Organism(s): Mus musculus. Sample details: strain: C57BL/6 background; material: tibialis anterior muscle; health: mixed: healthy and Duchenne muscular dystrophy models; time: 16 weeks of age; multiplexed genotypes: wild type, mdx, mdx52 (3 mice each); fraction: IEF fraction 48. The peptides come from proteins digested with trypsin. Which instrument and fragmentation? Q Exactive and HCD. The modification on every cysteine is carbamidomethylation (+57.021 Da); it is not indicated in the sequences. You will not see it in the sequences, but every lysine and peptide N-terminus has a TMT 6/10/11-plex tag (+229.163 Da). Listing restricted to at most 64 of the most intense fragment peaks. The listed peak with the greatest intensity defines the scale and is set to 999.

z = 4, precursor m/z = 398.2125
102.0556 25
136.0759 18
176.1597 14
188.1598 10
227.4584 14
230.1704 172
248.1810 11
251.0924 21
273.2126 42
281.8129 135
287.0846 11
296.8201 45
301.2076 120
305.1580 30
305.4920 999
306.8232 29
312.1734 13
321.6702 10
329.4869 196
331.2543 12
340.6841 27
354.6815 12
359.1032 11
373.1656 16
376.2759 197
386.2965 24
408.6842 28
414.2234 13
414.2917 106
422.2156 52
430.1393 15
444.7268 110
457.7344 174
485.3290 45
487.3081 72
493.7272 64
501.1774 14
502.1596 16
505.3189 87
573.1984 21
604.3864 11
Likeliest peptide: ALAAGGYDVEK + a calcium ion in place of two protons (+37.947 Da) (site open)
Conf.: strong
Could also be: none in contention
Precursor neutral mass: 1588.821 Da
Ions assigned: 376.28 is y1 | 230.17 is intact tag | 301.21 is b1 | 414.29 is b2 | 505.32 is y2 | 487.31 is y2-H2O | 485.33 is b3 | 273.21 is a1 | 102.06 is imm E | 386.30 is a2 | 136.08 is imm Y | 604.39 is y3